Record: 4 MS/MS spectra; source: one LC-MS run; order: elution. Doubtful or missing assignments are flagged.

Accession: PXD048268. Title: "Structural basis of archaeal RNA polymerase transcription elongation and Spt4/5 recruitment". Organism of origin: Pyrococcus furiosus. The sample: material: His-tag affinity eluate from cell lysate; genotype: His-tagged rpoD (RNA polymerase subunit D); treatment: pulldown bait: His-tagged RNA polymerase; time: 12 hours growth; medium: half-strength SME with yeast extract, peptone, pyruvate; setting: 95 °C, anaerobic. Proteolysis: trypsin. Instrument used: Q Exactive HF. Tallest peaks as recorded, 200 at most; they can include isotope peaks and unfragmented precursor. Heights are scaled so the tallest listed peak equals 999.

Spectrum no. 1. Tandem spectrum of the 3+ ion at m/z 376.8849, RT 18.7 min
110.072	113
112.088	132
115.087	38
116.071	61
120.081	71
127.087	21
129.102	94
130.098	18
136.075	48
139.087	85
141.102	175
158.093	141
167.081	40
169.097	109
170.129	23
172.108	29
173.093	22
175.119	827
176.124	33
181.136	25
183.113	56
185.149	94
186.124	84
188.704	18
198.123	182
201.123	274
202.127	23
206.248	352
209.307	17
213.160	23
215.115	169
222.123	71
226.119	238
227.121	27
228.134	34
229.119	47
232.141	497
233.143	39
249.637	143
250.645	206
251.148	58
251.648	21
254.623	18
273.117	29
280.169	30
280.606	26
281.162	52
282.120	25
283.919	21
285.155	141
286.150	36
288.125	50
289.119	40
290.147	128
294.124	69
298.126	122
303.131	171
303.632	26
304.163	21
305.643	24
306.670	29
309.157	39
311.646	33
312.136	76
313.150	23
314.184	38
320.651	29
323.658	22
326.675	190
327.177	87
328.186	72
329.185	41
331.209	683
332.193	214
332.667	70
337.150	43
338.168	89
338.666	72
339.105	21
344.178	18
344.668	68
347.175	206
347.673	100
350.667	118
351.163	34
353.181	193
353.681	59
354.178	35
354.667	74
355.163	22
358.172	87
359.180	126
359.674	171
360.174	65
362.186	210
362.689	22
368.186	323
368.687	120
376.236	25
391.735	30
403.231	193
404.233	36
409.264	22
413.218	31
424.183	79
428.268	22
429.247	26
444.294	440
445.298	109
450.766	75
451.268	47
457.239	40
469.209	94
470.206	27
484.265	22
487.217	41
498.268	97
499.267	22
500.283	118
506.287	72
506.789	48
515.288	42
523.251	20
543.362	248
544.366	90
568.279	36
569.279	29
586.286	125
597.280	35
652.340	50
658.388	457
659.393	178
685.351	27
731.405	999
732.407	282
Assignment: none found

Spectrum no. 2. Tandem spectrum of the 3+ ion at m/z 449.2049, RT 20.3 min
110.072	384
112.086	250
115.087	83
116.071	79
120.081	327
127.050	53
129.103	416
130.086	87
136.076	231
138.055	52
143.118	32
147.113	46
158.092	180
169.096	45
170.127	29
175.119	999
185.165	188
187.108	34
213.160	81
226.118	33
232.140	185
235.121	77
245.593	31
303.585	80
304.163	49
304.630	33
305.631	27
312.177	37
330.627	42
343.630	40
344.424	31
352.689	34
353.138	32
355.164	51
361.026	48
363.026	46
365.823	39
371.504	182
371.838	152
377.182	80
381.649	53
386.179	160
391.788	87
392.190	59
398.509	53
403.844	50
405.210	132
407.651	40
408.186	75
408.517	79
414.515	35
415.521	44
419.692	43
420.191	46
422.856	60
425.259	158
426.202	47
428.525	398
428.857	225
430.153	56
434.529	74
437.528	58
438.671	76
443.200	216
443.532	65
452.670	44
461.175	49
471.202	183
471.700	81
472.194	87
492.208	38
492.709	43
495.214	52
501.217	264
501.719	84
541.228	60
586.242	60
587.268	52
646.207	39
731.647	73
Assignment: unassigned

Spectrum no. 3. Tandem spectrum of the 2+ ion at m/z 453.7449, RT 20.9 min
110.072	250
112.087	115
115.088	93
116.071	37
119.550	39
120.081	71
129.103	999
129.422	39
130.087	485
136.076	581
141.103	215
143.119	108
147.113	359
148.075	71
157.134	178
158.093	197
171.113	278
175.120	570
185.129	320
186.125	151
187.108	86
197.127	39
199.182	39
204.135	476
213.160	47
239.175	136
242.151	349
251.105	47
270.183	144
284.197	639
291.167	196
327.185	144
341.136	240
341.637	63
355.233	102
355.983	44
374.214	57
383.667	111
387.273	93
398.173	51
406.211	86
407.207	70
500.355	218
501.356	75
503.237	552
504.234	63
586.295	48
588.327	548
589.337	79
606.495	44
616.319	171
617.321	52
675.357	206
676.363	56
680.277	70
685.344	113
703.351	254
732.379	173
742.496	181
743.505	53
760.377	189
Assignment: no peptide assigned

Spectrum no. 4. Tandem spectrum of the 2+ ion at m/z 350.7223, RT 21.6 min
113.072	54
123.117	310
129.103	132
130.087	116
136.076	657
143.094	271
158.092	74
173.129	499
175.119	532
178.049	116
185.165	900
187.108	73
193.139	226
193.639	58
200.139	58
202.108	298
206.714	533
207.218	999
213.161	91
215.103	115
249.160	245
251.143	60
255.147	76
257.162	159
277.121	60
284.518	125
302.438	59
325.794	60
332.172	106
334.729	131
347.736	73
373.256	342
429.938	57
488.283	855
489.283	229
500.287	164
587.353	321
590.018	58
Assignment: unidentified